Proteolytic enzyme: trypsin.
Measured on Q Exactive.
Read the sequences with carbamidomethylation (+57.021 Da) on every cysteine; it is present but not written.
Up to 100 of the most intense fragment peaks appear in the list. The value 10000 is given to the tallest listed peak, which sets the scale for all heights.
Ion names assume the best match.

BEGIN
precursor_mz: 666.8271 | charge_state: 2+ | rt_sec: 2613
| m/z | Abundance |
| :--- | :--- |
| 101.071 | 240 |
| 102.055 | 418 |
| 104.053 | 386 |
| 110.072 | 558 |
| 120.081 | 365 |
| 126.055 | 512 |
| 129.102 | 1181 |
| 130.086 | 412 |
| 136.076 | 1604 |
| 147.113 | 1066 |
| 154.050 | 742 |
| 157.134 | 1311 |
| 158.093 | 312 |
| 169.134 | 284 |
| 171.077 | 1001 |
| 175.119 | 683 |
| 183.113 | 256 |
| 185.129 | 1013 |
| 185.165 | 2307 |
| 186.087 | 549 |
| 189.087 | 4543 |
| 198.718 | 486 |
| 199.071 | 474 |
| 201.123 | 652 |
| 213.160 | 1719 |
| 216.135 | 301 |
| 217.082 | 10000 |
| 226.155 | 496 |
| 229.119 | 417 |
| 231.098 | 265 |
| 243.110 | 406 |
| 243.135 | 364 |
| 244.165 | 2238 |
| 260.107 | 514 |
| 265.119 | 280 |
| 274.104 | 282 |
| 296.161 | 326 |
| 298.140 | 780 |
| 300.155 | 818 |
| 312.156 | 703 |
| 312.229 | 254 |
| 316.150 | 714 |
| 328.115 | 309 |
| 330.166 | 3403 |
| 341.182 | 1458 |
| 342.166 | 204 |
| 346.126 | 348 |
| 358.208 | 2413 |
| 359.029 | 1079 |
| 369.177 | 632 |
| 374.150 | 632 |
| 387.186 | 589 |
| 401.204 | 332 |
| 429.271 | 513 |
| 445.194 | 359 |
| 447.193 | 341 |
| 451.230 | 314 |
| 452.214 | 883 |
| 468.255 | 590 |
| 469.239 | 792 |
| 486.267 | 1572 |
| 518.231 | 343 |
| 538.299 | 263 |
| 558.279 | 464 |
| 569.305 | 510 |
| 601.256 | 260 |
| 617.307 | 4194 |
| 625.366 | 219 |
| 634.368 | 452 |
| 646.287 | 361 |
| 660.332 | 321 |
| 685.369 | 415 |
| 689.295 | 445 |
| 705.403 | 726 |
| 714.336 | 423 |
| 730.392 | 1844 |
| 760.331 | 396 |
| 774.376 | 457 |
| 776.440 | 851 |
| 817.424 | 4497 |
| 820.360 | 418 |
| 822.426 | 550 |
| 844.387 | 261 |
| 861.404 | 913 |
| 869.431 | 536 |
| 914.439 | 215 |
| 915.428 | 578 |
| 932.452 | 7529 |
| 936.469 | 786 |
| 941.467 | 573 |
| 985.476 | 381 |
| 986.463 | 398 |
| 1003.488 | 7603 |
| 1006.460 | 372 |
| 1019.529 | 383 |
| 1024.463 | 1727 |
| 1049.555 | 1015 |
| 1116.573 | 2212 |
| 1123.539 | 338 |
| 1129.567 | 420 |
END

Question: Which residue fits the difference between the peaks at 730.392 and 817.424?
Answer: The residue mass of serine (S) is 87.032, which matches the gap of 87.032.

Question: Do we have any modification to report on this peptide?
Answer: Nope.

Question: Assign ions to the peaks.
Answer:
y1: 147.11
y2: 244.17
y3: 358.21
y4: 486.27
y5: 617.31
y6: 730.39
y7: 817.42
y8: 932.45
y9: 1003.49
y10: 1116.57
b2: 217.08
b3: 330.17
b4: 401.20
y1-H2O: 129.10
y1-NH3: 130.09
y2-H2O: 226.16
y3-NH3: 341.18
y4-H2O: 468.26
y4-NH3: 469.24
y8-H2O: 914.44
y8-NH3: 915.43
y9-H2O: 985.48
y9-NH3: 986.46
b2-H2O: 199.07
b3-H2O: 312.16
a2: 189.09
int(LA-CO): 157.13
int(SL-H2O): 183.11
int(LA): 185.13
int(SL): 201.12
int(QN): 243.11
int(EL): 243.14
int(MQ): 260.11
int(ADS): 274.10
int(DSL-H2O): 298.14
int(LAD): 300.16
int(DSL): 316.15
int(MQN): 374.15
int(LADS): 387.19
int(DSLM): 447.19
immonium Q: 101.07
immonium E: 102.06
immonium M: 104.05

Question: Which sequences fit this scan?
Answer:
1) SELADSLMQNPK | confident, 99%

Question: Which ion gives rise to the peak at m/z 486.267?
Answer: m/z 486.267 is identified as y4, representing the last 4 residues (QNPK), charge 1+.

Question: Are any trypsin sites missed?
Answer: There are none.

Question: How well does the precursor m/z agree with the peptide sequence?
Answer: The expected m/z is 666.8268, making the error +0.4 ppm.

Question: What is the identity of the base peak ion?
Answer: The peak at m/z 217.082 is b2: the first 2 residues (SE), charge 1+.